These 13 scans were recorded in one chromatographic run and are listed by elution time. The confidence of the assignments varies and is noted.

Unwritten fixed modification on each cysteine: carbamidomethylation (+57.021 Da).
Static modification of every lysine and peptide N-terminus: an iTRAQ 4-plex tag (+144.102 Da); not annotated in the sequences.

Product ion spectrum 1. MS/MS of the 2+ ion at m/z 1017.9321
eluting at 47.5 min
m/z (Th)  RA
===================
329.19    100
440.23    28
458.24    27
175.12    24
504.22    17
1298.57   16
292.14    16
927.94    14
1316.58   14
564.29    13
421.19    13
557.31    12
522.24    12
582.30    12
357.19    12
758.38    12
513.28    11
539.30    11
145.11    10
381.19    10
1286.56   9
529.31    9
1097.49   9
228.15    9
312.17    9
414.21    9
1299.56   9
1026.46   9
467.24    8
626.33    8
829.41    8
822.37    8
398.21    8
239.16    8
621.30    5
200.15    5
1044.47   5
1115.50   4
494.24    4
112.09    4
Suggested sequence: M[Oxidation]ETVSNASSSSNPSS[Phospho]PGR, 0.98
Peak labels:
m/z 329.19: y3
m/z 458.24: b3-CH4SO
m/z 175.12: y1
m/z 504.22: b3-H2O
m/z 292.14: b1
m/z 1316.58: y14-H3PO4
m/z 421.19: b2
m/z 557.31: b4-CH4SO
m/z 522.24: b3
m/z 582.30: y6-H3PO4
m/z 357.19: b2-CH4SO
m/z 758.38: b6-CH4SO
m/z 145.11: intact tag
m/z 312.17: y3-NH3
m/z 829.41: b7-CH4SO
m/z 822.37: b6
m/z 398.21: y4-H3PO4
m/z 621.30: b4
m/z 1044.47: y11-H3PO4
m/z 1115.50: y12-H3PO4
m/z 494.24: a3
m/z 112.09: imm(R-NH3)

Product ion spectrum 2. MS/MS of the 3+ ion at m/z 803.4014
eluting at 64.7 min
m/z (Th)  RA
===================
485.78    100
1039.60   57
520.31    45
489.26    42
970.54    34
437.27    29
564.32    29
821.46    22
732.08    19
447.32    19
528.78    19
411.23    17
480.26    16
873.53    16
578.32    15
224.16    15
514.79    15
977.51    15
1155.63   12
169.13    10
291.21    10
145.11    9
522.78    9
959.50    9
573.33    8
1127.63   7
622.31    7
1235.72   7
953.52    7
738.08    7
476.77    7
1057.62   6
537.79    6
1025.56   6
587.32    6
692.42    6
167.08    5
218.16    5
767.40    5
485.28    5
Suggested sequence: TSSKESS[Phospho]PVPS[Phospho]PTLDRK, 0.95
Peak labels:
m/z 1039.60: y8-H3PO4
m/z 520.31: y8-H3PO4^2
m/z 489.26: b7-H3PO4^2
m/z 437.27: y6^2
m/z 821.46: b5
m/z 447.32: y2
m/z 411.23: b5^2
m/z 873.53: y6
m/z 224.16: y2^2
m/z 977.51: b7-H3PO4
m/z 291.21: y1
m/z 145.11: intact tag
m/z 1235.72: y10-H3PO4
m/z 537.79: b8-H3PO4^2
m/z 587.32: b9-H3PO4^2
m/z 692.42: b4
m/z 218.16: a1

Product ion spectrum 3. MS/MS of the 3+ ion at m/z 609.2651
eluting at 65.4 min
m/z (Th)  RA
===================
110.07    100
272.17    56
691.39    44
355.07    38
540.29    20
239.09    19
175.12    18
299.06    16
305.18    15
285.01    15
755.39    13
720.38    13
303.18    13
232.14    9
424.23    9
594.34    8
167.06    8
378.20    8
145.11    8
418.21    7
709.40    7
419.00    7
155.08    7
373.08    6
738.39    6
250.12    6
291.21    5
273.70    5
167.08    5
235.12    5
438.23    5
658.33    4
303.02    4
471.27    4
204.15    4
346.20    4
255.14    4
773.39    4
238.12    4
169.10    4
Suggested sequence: SAPAS[Phospho]PTHPGLM[Oxidation]S[Phospho]PR, 0.90 / SAPASPT[Phospho]HPGLM[Oxidation]S[Phospho]PR, 0.10
Same sequence; the site is what is uncertain.
Peak labels, assuming the first:
m/z 110.07: imm(H)
m/z 272.17: y2
m/z 540.29: b5-H3PO4
m/z 175.12: y1
m/z 755.39: y7-H3PO4
m/z 303.18: b2
m/z 232.14: b1
m/z 378.20: y7-H3PO4^2
m/z 145.11: intact tag
m/z 155.08: internal-PG
m/z 738.39: b7-H3PO4
m/z 235.12: internal-HP
m/z 438.23: b8-H3PO4^2
m/z 658.33: y6-H3PO4
m/z 471.27: b4
m/z 204.15: a1
m/z 255.14: y2-NH3
m/z 169.10: internal-AP

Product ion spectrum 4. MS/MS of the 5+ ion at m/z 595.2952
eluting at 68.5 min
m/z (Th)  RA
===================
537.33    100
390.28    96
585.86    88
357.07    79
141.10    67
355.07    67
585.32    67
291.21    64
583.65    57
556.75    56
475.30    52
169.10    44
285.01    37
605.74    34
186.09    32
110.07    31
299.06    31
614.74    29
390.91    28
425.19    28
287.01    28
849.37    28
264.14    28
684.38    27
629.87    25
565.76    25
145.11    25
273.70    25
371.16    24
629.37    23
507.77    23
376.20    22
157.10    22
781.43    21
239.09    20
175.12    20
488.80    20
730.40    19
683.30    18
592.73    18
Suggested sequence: RSS[Phospho]QPS[Phospho]PTTVPASDSPPAKQDVK, 0.45 / RS[Phospho]SQPS[Phospho]PTTVPASDSPPAKQDVK, 0.40
Same sequence; the site is what is uncertain.
Peak labels, assuming the first:
m/z 537.33: y7^2
m/z 390.28: y2
m/z 585.86: y8^2
m/z 585.32: b4-H3PO4
m/z 291.21: y1
m/z 614.74: b9-H2O^2
m/z 390.91: y8^3
m/z 425.19: b6-H3PO4^2
m/z 849.37: b6-H3PO4
m/z 684.38: internal-PAKQD
m/z 629.87: y9^2+i
m/z 145.11: intact tag
m/z 371.16: internal-PASD
m/z 629.37: y9^2
m/z 781.43: internal-PPAKQD
m/z 488.80: y6^2
m/z 730.40: y11^2
m/z 683.30: b4

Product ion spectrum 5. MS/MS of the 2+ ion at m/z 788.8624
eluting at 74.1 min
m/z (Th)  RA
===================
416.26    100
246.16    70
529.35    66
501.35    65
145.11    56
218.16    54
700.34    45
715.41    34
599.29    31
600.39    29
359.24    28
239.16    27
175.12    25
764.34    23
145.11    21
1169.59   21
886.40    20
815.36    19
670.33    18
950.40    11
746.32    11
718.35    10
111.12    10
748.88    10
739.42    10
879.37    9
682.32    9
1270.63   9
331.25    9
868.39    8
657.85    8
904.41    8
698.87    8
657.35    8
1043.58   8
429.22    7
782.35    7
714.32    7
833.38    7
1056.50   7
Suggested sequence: TLGLADS[Phospho]GQRSTM[Oxidation], 0.40 / TLGLADSGQRS[Phospho]TM[Oxidation], 0.35 / TLGLADSGQRST[Phospho]M[Oxidation], 0.25
Same sequence; the site is what is uncertain.
Peak labels, assuming the first:
m/z 416.26: b3
m/z 246.16: b1
m/z 529.35: b4
m/z 501.35: a4
m/z 145.11: intact tag
m/z 218.16: a1
m/z 715.41: b6
m/z 600.39: b5
m/z 359.24: b2
m/z 764.34: y7-H3PO4
m/z 950.40: y9-H3PO4
m/z 879.37: y8-H3PO4
m/z 331.25: a2
m/z 657.85: b12-H3PO4^2+i
m/z 657.35: b12-H3PO4^2
m/z 429.22: internal-GQRS

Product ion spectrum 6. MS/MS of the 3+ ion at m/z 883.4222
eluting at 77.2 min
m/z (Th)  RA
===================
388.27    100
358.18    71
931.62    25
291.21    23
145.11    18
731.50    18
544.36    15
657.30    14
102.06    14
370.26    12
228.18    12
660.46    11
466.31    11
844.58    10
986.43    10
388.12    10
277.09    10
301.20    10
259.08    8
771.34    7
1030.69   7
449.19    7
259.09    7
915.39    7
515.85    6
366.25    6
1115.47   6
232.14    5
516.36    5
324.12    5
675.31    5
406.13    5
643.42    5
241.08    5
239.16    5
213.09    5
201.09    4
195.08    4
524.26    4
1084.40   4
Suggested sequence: SGS[Phospho]PSDNSGAEEM[Oxidation]EVSLAKPK, 0.90
Peak labels:
m/z 388.27: y2
m/z 358.18: b3-H3PO4
m/z 931.62: y6
m/z 291.21: y1
m/z 145.11: intact tag
m/z 731.50: y4
m/z 544.36: internal-SLAK
m/z 657.30: b6-H3PO4
m/z 102.06: imm(E)
m/z 370.26: y2-H2O
m/z 660.46: y3
m/z 466.31: y6^2
m/z 844.58: y5
m/z 986.43: b10-H3PO4
m/z 388.12: internal-EEM[Oxidation]-H2O
m/z 277.09: internal-EM[Oxidation]
m/z 259.08: internal-EM[Oxidation]-H2O
m/z 771.34: b7-H3PO4
m/z 1030.69: y7
m/z 259.09: internal-EE
m/z 915.39: b9-H3PO4
m/z 515.85: y7^2
m/z 366.25: y4^2
m/z 1115.47: b11-H3PO4
m/z 232.14: b1
m/z 406.13: internal-EEM[Oxidation]
m/z 241.08: internal-EE-H2O
m/z 201.09: internal-AE
m/z 1084.40: b10

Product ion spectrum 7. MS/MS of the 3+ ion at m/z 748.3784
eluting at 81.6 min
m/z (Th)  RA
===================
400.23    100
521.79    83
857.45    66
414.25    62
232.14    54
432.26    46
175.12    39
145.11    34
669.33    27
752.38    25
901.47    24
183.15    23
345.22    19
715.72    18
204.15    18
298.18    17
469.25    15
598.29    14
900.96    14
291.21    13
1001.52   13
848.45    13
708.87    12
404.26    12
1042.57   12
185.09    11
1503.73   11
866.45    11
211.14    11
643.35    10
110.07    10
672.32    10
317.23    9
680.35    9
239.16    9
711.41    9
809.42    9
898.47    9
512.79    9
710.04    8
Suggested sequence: SLSPLSGTTDTKAES[Phospho]PAGR, 0.99
Peak labels:
m/z 400.23: y4
m/z 521.79: y9-H3PO4^2
m/z 857.45: y16-H3PO4^2
m/z 414.25: b3-H2O
m/z 232.14: b1
m/z 432.26: b3
m/z 175.12: y1
m/z 145.11: intact tag
m/z 669.33: y7-H3PO4
m/z 752.38: y14-H3PO4^2
m/z 901.47: y17-H3PO4^2+i
m/z 183.15: internal-PL-CO
m/z 345.22: b2
m/z 715.72: precursor-H3PO4^3
m/z 204.15: a1
m/z 298.18: internal-LSP
m/z 469.25: y5-H3PO4
m/z 598.29: y6-H3PO4
m/z 900.96: y17-H3PO4^2
m/z 708.87: y13-H3PO4^2
m/z 404.26: a3
m/z 1042.57: y9-H3PO4
m/z 185.09: internal-SP
m/z 211.14: internal-PL
m/z 317.23: a2
m/z 680.35: y12-H3PO4^2
m/z 711.41: b6-H2O

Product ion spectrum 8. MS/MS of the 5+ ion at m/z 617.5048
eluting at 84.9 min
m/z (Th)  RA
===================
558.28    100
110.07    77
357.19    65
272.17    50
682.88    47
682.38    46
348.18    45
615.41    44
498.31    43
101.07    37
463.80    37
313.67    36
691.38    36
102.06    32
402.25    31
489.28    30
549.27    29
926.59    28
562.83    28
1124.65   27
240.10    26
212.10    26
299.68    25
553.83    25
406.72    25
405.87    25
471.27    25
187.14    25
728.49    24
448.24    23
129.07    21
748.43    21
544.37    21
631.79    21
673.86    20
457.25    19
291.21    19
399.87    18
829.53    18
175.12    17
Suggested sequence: SGISHSVTSDM[Oxidation]QTIEQES[Phospho]PTLAKPR, 0.99
Peak labels:
m/z 558.28: b10^2
m/z 110.07: imm(H)
m/z 357.19: b6^2
m/z 272.17: y2
m/z 348.18: b6-H2O^2
m/z 615.41: y4
m/z 498.31: y8-H3PO4^2
m/z 101.07: imm(Q)
m/z 463.80: y7^2
m/z 313.67: b5^2
m/z 691.38: y11-H3PO4^2
m/z 102.06: imm(E)
m/z 402.25: b3
m/z 489.28: b4
m/z 549.27: b10-H2O^2
m/z 926.59: y7
m/z 562.83: y9-H3PO4^2
m/z 1124.65: y9-H3PO4
m/z 406.72: b7^2
m/z 471.27: b4-H2O
m/z 728.49: y5
m/z 448.24: b8-H2O^2
m/z 544.37: y3
m/z 631.79: b11^2
m/z 457.25: b8^2
m/z 829.53: y6
m/z 175.12: y1

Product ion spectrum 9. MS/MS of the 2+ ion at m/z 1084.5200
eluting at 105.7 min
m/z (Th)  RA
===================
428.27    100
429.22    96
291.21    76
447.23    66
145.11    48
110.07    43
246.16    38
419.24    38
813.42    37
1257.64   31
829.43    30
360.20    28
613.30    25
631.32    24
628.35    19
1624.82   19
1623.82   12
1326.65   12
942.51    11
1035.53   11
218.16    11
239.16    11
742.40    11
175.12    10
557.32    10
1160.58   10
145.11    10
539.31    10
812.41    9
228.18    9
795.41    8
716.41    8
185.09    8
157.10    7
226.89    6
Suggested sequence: TNSPSIS[Phospho]PSMLSNAEHK, 0.98
Peak labels:
m/z 428.27: y2
m/z 429.22: b3-H2O
m/z 291.21: y1
m/z 447.23: b3
m/z 145.11: intact tag
m/z 110.07: imm(H)
m/z 246.16: b1
m/z 419.24: a3
m/z 813.42: b7-H3PO4
m/z 1257.64: y10
m/z 829.43: y6
m/z 360.20: b2
m/z 613.30: b5-H2O
m/z 631.32: b5
m/z 628.35: y4
m/z 1624.82: y14-H3PO4+i
m/z 1623.82: y14-H3PO4
m/z 942.51: y7
m/z 1035.53: precursor-H3PO4^2
m/z 218.16: a1
m/z 742.40: y5
m/z 557.32: y3
m/z 1160.58: y9
m/z 539.31: y3-H2O
m/z 185.09: internal-SP
m/z 157.10: internal-SP-CO

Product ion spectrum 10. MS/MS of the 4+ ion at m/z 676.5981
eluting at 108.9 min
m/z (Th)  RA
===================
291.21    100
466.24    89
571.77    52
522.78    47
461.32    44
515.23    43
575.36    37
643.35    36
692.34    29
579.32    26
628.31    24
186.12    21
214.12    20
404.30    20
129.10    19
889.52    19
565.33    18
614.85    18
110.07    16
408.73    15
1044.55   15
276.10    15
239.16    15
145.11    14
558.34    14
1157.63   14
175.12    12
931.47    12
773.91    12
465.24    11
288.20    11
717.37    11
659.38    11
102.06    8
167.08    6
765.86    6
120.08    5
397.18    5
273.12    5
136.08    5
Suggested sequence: TKS[Phospho]NDDLLAGM[Oxidation]AGGVNVTNGIK, 0.55 / T[Phospho]KSNDDLLAGM[Oxidation]AGGVNVTNGIK, 0.40
Same sequence; the site is what is uncertain.
Peak labels, assuming the first:
m/z 291.21: y1
m/z 466.24: b6-H3PO4^2
m/z 571.77: b7^2
m/z 522.78: b7-H3PO4^2
m/z 461.32: y3
m/z 515.23: b6^2
m/z 575.36: y4
m/z 643.35: b10-H3PO4^2
m/z 692.34: b10^2
m/z 579.32: b8-H3PO4^2
m/z 628.31: b8^2
m/z 186.12: internal-VN-CO
m/z 214.12: internal-VN
m/z 404.30: y2
m/z 889.52: y7
m/z 614.85: b9-H3PO4^2
m/z 408.73: b5-H3PO4^2
m/z 1044.55: b7-H3PO4
m/z 276.10: internal-AGM[Oxidation]
m/z 145.11: intact tag
m/z 558.34: y4-NH3
m/z 1157.63: b8-H3PO4
m/z 931.47: b6-H3PO4
m/z 659.38: y5-NH3
m/z 765.86: b11^2
m/z 273.12: internal-TNG

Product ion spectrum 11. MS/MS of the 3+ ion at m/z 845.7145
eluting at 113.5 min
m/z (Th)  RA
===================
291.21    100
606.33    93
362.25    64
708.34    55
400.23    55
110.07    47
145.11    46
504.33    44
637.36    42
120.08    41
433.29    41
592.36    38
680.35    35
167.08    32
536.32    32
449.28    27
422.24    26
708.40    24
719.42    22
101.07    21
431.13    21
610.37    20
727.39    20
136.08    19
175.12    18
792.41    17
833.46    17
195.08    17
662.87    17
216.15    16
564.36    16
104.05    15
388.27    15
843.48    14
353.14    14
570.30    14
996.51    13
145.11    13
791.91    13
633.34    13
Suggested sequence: VSS[Phospho]PLPS[Phospho]PSAMSDAANSQAAAK, 0.70 / VS[Phospho]SPLPS[Phospho]PSAMSDAANSQAAAK, 0.10
Same sequence; the site is what is uncertain.
Peak labels, assuming the first:
m/z 291.21: y1
m/z 362.25: y2
m/z 708.34: b5
m/z 400.23: b3-H3PO4
m/z 145.11: intact tag
m/z 504.33: y4
m/z 433.29: y3
m/z 680.35: a5
m/z 719.42: y6
m/z 101.07: imm(Q)
m/z 610.37: b5-H3PO4
m/z 833.46: y7
m/z 104.05: imm(M)

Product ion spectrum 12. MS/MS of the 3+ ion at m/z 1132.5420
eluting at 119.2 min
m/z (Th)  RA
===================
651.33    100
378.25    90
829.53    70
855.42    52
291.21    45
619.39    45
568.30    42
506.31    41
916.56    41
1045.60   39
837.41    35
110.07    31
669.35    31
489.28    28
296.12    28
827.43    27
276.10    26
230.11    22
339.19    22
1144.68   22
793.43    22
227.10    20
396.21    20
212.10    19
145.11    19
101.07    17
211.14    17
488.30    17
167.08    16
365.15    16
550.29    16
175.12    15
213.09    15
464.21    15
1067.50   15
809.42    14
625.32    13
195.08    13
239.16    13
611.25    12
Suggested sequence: GHTQTWPDTSS[Phospho]PEVM[Oxidation]QTQVESPLLQSK, 0.65 / GHTQTWPDTS[Phospho]SPEVM[Oxidation]QTQVESPLLQSK, 0.20 / GHTQTWPDT[Phospho]SSPEVM[Oxidation]QTQVESPLLQSK, 0.10 / GHTQTWPDTSSPEVM[Oxidation]QT[Phospho]QVESPLLQSK, 0.05
Same sequence; the site is what is uncertain.
Peak labels, assuming the first:
m/z 651.33: b5-H2O
m/z 378.25: y2
m/z 829.53: y6
m/z 855.42: b6
m/z 291.21: y1
m/z 619.39: y4
m/z 568.30: b4
m/z 506.31: y3
m/z 916.56: y7
m/z 1045.60: y8
m/z 837.41: b6-H2O
m/z 110.07: imm(H)
m/z 669.35: b5
m/z 489.28: y3-NH3
m/z 827.43: a6
m/z 276.10: internal-M[Oxidation]Q
m/z 230.11: internal-TQ
m/z 339.19: b2
m/z 1144.68: y9
m/z 227.10: internal-PE
m/z 212.10: internal-TQ-H2O
m/z 145.11: intact tag
m/z 101.07: imm(Q)
m/z 211.14: internal-PL
m/z 488.30: y3-H2O
m/z 550.29: b4-H2O
m/z 213.09: internal-PD
m/z 1067.50: b8

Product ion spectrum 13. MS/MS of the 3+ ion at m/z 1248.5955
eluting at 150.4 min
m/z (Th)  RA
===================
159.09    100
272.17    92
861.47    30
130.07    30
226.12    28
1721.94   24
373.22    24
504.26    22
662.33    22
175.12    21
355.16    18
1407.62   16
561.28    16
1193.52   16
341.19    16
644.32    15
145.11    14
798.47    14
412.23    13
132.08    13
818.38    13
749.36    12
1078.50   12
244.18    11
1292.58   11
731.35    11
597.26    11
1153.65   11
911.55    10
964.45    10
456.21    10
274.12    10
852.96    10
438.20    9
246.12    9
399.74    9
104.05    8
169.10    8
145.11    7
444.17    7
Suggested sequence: VEMGTSSQNDVDMSWIPQETLNQINKAS[Phospho]PR, 0.99
Peak labels:
m/z 159.09: imm(W)
m/z 272.17: y2
m/z 861.47: y14-H3PO4^2
m/z 226.12: internal-PQ
m/z 1721.94: y14-H3PO4
m/z 373.22: b2
m/z 504.26: b3
m/z 662.33: b5
m/z 175.12: y1
m/z 355.16: internal-PQE
m/z 1407.62: b12
m/z 561.28: b4
m/z 1193.52: b10
m/z 341.19: y3-H3PO4
m/z 644.32: b5-H2O
m/z 145.11: intact tag
m/z 798.47: y6-H3PO4
m/z 412.23: y4-H3PO4
m/z 818.38: b7-H2O
m/z 749.36: b6
m/z 1078.50: b9
m/z 244.18: b1
m/z 1292.58: b11
m/z 731.35: b6-H2O
m/z 1153.65: y9-H3PO4
m/z 911.55: y7-H3PO4
m/z 964.45: b8
m/z 456.21: internal-PQET
m/z 274.12: internal-SW
m/z 246.12: internal-SW-CO
m/z 399.74: y6-H3PO4^2
m/z 104.05: imm(M)
m/z 444.17: internal-NDVD

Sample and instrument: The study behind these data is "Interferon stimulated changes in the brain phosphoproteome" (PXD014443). The sample derives from Mus musculus. The sample: material: primary astrocytes; extract: singly phosphorylated peptides; fraction: 2. Proteins were subjected to digestion with trypsin. What were the spectra measured on? Q Exactive.